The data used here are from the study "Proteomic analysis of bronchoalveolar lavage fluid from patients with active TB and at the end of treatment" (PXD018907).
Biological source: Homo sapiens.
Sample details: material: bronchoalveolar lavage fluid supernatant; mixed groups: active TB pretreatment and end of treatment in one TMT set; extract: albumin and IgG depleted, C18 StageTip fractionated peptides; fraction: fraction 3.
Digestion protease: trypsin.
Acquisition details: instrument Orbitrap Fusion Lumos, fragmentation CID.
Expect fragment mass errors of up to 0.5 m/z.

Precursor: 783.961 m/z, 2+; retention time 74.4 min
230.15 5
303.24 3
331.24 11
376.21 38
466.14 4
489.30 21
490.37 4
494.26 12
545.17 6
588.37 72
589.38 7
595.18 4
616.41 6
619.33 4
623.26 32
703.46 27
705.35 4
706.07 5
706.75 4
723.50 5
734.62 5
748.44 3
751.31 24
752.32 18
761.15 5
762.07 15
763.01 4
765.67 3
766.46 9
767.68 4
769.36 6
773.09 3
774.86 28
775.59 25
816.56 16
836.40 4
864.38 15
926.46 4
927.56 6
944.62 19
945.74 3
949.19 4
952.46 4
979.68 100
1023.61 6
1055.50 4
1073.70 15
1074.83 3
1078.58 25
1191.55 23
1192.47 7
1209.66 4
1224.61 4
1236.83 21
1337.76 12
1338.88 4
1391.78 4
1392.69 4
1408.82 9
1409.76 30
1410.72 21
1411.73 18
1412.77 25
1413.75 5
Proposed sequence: [+229.1629]-TYEQLDVLK[+229.1629], 99%
Chemical formula: C66[13C]8H121N13[15N]2O21 | Calculated mass: 1565.9071 Da | Matched intensity: 65% | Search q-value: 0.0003 | Species: Homo sapiens | Precursor neutral mass: 1565.907 Da | Peptide ends: one end was not made by the enzyme
Annotation: a1 303.24 | b1 331.24 | y1 376.21 | a2 466.14 | y2 489.30 | y2 M+1 490.37 | b2 494.26 | y3 588.37 | y3 M+1 589.38 | a3 595.18 | b3 623.26 | y4 703.46 | b4 751.31 | prec-H2O++ 774.86 | y5 816.56 | a5 836.40 | b5 864.38 | y6-H2O 926.46 | y6-NH3 927.56 | y6 944.62 | y6 M+1 945.74 | b6 979.68 | y7-H2O 1055.50 | y7 1073.70 | y7 M+1 1074.83 | b7 1078.58 | b8 1191.55 | b8 M+1 1192.47 | y8 1236.83